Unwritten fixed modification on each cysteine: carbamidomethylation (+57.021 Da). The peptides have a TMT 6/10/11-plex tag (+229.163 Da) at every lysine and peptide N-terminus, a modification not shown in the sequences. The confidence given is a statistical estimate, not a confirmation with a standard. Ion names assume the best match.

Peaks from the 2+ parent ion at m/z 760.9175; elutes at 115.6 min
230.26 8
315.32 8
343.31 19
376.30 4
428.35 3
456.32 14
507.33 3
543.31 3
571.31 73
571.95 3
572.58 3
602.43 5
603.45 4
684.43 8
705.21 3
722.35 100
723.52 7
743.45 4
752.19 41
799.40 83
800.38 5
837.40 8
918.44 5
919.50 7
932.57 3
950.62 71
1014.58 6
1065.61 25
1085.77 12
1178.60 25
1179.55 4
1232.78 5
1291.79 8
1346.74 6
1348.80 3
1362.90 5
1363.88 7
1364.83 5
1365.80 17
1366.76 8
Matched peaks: 315.32 is a1 | 343.31 is b1 | 428.35 is a2 | 456.32 is b2 | 507.33 is y4 | 543.31 is a3 | 571.31 is b3 | 684.43 is b4 | 722.35 is y6 | 723.52 is y6 M+1 | 752.19 is prec-H2O++ | 799.40 is b5 | 800.38 is b5 M+1 | 837.40 is y7 | 932.57 is y8-H2O | 950.62 is y8 | 1014.58 is b7 | 1065.61 is y9 | 1085.77 is b8 | 1178.60 is y10 | 1179.55 is y10 M+1 | 1232.78 is b9 | 1346.74 is b10
Candidate sequences:
1) LIDLDSQAFNR (99%)
PTMs: only the fixed ones | Formula: C64[13C]4H110N17[15N]O21 | Monoisotopic mass: 1519.8197 Da | Mass error: +0.5 ppm | Observed mass: 1519.820 Da

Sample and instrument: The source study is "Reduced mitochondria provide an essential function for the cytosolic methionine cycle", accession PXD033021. Biological source: Paratrimastix pyriformis. Recorded for this sample: material: cells; tmt channels: differential centrifugation subcellular fractions (LOPIT). Cleaved with trypsin. Tandem mass spectra were obtained on Orbitrap Fusion by means of CID fragmentation. MS2 resolution: low (0.5 m/z tolerance).